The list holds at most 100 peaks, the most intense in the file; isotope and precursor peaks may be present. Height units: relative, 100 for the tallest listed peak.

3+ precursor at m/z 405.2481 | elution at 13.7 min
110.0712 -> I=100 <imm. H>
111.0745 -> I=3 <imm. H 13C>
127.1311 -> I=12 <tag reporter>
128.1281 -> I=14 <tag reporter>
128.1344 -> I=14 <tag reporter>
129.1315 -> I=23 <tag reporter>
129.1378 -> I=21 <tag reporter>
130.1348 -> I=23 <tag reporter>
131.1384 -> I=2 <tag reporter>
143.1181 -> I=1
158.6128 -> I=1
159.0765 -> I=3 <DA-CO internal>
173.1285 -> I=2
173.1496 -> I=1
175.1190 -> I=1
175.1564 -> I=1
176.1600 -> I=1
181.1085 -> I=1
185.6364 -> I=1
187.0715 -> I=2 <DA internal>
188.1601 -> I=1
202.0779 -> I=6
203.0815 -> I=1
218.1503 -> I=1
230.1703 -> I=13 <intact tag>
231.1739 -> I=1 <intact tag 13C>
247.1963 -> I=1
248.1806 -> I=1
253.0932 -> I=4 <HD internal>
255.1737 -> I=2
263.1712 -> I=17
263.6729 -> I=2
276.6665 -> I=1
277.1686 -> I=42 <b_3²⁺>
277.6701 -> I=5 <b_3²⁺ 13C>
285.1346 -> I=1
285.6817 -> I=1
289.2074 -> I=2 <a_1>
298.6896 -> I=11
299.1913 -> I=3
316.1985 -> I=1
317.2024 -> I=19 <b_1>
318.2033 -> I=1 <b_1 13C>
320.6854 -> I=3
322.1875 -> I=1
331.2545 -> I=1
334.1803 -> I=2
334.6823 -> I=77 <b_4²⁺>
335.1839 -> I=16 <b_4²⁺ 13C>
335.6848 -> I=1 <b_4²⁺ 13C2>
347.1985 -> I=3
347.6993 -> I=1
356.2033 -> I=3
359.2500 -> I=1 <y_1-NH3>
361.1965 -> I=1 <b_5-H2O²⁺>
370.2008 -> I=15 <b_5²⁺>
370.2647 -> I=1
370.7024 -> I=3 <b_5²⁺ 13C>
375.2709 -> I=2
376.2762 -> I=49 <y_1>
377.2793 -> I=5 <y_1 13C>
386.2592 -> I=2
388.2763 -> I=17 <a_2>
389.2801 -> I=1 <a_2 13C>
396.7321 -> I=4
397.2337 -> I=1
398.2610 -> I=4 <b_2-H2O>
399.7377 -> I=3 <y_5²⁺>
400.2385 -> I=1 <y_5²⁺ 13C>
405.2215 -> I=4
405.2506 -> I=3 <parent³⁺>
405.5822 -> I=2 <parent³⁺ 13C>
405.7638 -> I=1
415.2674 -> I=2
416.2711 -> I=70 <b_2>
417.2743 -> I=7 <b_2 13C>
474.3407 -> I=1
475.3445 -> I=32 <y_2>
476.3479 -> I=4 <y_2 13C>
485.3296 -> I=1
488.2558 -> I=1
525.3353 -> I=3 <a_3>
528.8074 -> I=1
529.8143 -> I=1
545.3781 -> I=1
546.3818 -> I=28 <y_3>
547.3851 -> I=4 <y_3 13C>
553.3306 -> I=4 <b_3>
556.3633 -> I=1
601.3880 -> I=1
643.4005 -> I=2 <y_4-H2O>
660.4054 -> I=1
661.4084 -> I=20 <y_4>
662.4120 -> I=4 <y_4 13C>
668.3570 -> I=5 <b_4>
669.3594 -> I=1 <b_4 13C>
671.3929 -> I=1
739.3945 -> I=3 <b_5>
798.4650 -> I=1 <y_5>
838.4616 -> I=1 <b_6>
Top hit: (+229.16)-SVHDAVK(+229.16) (0.99)
Modified residues: a TMT 6/10/11-plex tag on the N-terminus and a TMT 6/10/11-plex tag on K7
Elemental formula: C48[13C]8H94N12[15N]2O15
Mass error: -0.6 ppm
Cleavages seen: 6 of 6
Observed mass: 1212.722 Da
Order taken from the database: none

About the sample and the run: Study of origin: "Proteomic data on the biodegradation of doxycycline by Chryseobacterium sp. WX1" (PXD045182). The biological source of the sample is Chryseobacterium sp. P567. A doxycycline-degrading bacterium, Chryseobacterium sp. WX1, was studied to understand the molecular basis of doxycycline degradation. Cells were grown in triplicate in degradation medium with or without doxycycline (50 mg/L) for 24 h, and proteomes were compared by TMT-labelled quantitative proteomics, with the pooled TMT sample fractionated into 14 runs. Cells lysed in 8 M urea/1% SDS with sonication, BCA quantified, reduced, alkylated, digested; peptides TMT-labelled, pooled, fractionated by high-pH C18 UPLC; fractions analysed on Orbitrap Exploris 480. The sample: strain: WX1; material: cells; time: 24 h; medium: doxycycline degradation medium. Protein cleavage by trypsin. The instrument was Orbitrap Exploris 480, and the fragmentation method was HCD.